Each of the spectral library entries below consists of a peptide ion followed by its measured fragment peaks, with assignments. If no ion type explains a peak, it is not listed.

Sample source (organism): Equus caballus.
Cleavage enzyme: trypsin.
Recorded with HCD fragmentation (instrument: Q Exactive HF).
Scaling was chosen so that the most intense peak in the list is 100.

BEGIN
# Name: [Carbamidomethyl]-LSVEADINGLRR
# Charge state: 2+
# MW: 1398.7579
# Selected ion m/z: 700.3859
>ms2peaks
112.087 | 7% <imm(R-NH3)>; 143.118 | 100% <a1>; 169.097 | 15% <internal SV-H2O>; 175.119 | 60% <y1>; 187.108 | 9% <internal SV>;
230.150 | 14% <a2>; 240.134 | 39% <b2-H2O>; 258.145 | 33% <b2>; 339.202 | 24% <b3-H2O>; 364.730 | 53% <y6 2+>;
457.762 | 21% <y8 2+>; 571.817 | 10% <y10 2+>; 598.342 | 8% <y5-NH3>; 615.336 | 20% <y11 2+>; 691.381 | 29% <precursor-H2O 2+>;
691.877 | 37% <precursor-NH3 2+>; 711.432 | 11% <y6-NH3>; 728.453 | 30% <y6>; 826.453 | 13% <y7-NH3>; 897.487 | 16% <y8-NH3>;
1026.533 | 20% <y9-NH3>; 1043.555 | 12% <y9>; 1125.605 | 14% <y10-NH3>; 1142.629 | 9% <y10>; 1212.634 | 18% <y11-NH3>;
1225.651 | 14% <b11>; 1229.652 | 11% <y11>
END
P(correct): 0.90

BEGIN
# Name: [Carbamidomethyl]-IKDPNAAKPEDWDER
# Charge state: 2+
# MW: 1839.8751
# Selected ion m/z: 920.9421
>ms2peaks
143.118 | 85% <a1>; 175.119 | 17% <y1>; 212.103 | 8% <internal PN>; 244.129 | 7% <internal KD>; 283.140 | 14% <internal PNA>;
299.208 | 31% <b2>; 304.161 | 86% <y2>; 327.131 | 3% <internal DPN>; 354.177 | 17% <internal PNAA>; 396.227 | 4% <b3-H2O>;
398.166 | 10% <internal DPNA>; 414.235 | 53% <b3>; 419.186 | 4% <y3>; 482.272 | 13% <internal PNAAK>; 605.267 | 40% <y4>;
665.803 | 5% <y11 2+>; 696.370 | 6% <b6>; 705.329 | 2% <y12-H2O 2+>; 705.819 | 5% <y12-NH3 2+>; 714.331 | 74% <y12 2+>;
720.292 | 9% <y5>; 767.405 | 9% <b7>; 771.846 | 14% <y13 2+>; 835.891 | 10% <y14 2+>; 849.345 | 3% <y6>;
895.502 | 14% <b8>; 911.944 | 4% <precursor-H2O 2+>; 912.439 | 8% <precursor-NH3 2+>; 946.389 | 100% <y7>; 1074.485 | 27% <y8>;
1145.522 | 21% <y9>; 1216.557 | 11% <y10>; 1236.624 | 6% <b11>; 1330.612 | 4% <y11>; 1410.634 | 6% <y12-NH3>;
1427.654 | 70% <y12>; 1537.725 | 8% <b13>; 1542.684 | 19% <y13>
END
P(correct): 0.85

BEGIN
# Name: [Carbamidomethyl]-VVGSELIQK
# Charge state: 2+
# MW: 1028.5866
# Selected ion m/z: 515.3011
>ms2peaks
101.071 | 8% <imm(Q)>; 102.055 | 7% <imm(E)>; 129.102 | 100% <a1>; 130.087 | 10% <y1-NH3>; 147.113 | 15% <y1>;
228.171 | 38% <a2>; 244.130 | 4% <internal VGS>; 256.165 | 6% <b2>; 257.161 | 8% <y2-H2O>; 258.145 | 11% <y2-NH3>;
275.171 | 8% <y2>; 387.188 | 16% <internal GSEL>; 388.256 | 6% <y3>; 774.436 | 28% <y7>; 873.505 | 9% <y8>
END
P(correct): 0.85